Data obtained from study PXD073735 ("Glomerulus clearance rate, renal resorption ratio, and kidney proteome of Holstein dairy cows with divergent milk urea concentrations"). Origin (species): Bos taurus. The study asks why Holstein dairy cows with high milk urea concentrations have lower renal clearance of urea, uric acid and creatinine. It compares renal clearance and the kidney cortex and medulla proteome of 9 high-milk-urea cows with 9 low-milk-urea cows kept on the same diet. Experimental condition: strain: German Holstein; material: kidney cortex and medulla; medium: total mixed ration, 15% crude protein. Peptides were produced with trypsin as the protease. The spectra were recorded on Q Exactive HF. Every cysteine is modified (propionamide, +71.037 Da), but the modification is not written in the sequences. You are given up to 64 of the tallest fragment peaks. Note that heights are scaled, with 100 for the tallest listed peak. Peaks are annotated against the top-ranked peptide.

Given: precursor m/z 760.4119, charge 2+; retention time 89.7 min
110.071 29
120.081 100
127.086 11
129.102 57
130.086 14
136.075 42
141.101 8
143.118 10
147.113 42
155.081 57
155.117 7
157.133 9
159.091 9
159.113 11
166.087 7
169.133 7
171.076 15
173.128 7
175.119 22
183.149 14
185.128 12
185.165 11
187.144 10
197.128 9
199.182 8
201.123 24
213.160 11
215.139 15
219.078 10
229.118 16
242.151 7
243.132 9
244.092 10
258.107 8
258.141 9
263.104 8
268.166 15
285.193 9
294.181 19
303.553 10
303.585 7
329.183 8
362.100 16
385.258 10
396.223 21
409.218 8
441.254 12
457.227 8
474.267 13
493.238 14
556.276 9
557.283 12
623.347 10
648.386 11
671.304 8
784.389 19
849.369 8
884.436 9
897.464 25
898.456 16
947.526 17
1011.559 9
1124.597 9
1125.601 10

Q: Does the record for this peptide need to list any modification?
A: No, none.

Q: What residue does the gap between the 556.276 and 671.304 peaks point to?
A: Measured gap 115.028 versus residue mass 115.027: a match to aspartate (D).

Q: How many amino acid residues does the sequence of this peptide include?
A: Length: 13 residues.

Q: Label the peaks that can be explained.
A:
120.08: F immonium
127.09: a2
129.10: y1-H2O
130.09: y1-NH3
147.11: y1
155.08: b2
201.12: int. LD-CO
229.12: int. LD
242.15: int. LQ
263.10: int. DF
268.17: b3
294.18: y2
396.22: b4
441.25: y3
457.23: int. LLDD
493.24: b5-NH3
556.28: y4
623.35: b6
671.30: y5
784.39: y6
897.46: y7
947.53: b9-NH3
1124.60: y9
1125.60: y9 iso1

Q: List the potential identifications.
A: PGLQNLLLDDFFK
Est. probability: 99%
Could also be: n/a

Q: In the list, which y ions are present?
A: y1, y2, y3, y4, y5, y6, y7 and y9.

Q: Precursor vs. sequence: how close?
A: A theoretical m/z of 760.4114 puts the error at +0.7 ppm.

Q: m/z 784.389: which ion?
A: m/z: 784.389 | Ion: y6 | Description: the last 6 residues (LDDFFK), charge 1+

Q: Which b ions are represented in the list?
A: b2, b3, b4 and b6.